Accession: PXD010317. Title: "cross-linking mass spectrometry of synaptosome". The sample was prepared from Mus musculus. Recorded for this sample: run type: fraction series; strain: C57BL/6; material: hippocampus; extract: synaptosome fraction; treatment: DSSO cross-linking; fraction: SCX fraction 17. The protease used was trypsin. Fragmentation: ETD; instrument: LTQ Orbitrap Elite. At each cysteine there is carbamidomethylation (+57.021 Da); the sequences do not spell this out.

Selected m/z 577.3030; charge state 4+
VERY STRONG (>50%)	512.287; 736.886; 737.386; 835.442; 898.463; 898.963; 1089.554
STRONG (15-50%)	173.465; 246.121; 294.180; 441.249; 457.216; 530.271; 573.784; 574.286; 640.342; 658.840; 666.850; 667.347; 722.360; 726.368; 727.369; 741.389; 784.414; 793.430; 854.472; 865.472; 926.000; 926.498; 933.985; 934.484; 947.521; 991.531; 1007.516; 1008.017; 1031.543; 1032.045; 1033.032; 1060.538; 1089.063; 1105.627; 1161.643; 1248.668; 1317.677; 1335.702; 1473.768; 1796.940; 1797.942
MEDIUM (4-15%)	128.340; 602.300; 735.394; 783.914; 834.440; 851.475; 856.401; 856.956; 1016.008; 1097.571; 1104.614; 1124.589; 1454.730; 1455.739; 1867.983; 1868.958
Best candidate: LYFAQTLHIGSSHLAPPNPDK (99%)
PTMs: none
Molecular formula: C106H160N28O30
Calculated monoisotopic mass: 2305.1855 Da
Matched intensity: 74%
Taxon: Mus musculus
Measured neutral mass: 2305.183 Da
Residues the ladder does not order: L1-Y2, A15-P17, N18-P19
Peak labels: z_2 = 246.121, z_4 = 457.216, z_7 = 722.360, z_8 = 835.442, z_10 2+ = 530.271, z_11 2+ = 573.784, z_12 2+ = 602.300, z_13 2+ = 658.840, z_14 2+ = 727.369, z_15 2+ = 783.914, z_16 2+ = 834.440, z_17 2+ = 898.463, z_18 2+ = 933.985, z_19 2+ = 1007.516, c_2 = 294.180, c_3 = 441.249, c_4 = 512.287, c_5 = 640.342, c_6 = 741.389, c_7 = 854.472, c_8 = 991.531, c_9 = 1104.614, c_10 = 1161.643, c_11 = 1248.668, c_12 = 1335.702, c_13 2+ = 736.886, c_14 2+ = 793.430, c_17 2+ = 926.000, c_19 2+ = 1031.543, c_20 2+ = 1089.063, c_20 3+ = 726.368, z_10+H = 1060.538, z_13+H = 1317.677, z_14+H = 1454.730, z_11 2+ isotope = 574.286, c_13 2+ isotope = 737.386, z_15 2+ isotope = 784.414, z_17 2+ isotope = 898.963, c_17 2+ isotope = 926.498, z_18 2+ isotope = 934.484, z_19 2+ isotope = 1008.017, c_19 2+ isotope = 1032.045, c_9 isotope = 1105.627, z_14+H isotope = 1455.739